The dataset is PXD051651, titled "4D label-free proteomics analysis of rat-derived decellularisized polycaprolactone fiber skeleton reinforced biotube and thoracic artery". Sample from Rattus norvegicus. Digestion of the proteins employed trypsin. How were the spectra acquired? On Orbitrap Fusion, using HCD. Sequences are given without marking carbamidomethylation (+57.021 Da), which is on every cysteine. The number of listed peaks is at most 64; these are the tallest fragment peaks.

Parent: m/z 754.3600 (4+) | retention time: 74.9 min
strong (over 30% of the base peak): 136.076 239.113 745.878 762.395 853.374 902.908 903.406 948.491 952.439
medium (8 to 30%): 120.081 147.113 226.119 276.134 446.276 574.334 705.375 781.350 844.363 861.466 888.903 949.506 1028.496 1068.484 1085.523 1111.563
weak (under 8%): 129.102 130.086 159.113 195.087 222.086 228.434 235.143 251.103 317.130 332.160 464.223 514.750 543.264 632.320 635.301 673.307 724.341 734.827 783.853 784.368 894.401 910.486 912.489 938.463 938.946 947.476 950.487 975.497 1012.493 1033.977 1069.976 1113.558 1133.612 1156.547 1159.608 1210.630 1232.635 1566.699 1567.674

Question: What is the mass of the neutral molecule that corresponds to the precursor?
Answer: Mass (neutral) 3013.411 Da, computed as (m/z − 1.00728) × 4.

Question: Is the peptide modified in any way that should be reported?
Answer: No.

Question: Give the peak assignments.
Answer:
| m/z | ion |
|---|---|
| 147.113 | y1 +K |
| 446.276 | y3 +WL |
| 574.334 | y4 +Q |
| 705.375 | y5 +M |
| 762.395 | y6 +G |
| 861.466 | y7 +V |
| 948.491 | y8 +S |
| 1111.563 | y9 +Y |
| 1210.630 | y10 +V |
| 239.113 | b2 +TH |
| 464.223 | b4 +PQ |
| 632.320 | b6 +PA |
| 673.307 | b12 2+ |
| 781.350 | b14 2+ +TD |
| 853.374 | b16 2+ +SG |
| 902.908 | b17 2+ +V |
| 952.439 | b18 2+ +V |
| 635.301 | b18 3+ |
| 1033.977 | b19 2+ +Y |
| 129.102 | y1-H2O |
| 130.086 | y1-NH3 |
| 543.264 | b5-H2O |
| 1068.484 | b10-H2O |
| 844.363 | b16-H2O 2+ |
| 894.401 | b17-NH3 2+ |
| 195.087 | internal GH |
| 226.119 | internal PQ |
| 251.103 | internal YS |
| 317.130 | internal GMQ |
| 332.160 | internal APY |
| 136.076 | Y immonium |
| 903.406 | b17 2+ 13C |

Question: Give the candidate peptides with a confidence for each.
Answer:
1. THPQPAPYGHCVTDSGVVYSVGMQWLK | 0.99

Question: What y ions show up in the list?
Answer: y1, y3, y4, y5, y6, y7, y8, y9 and y10.

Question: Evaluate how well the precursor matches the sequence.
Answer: With a calculated m/z of 754.3626, the error comes to -3.5 ppm.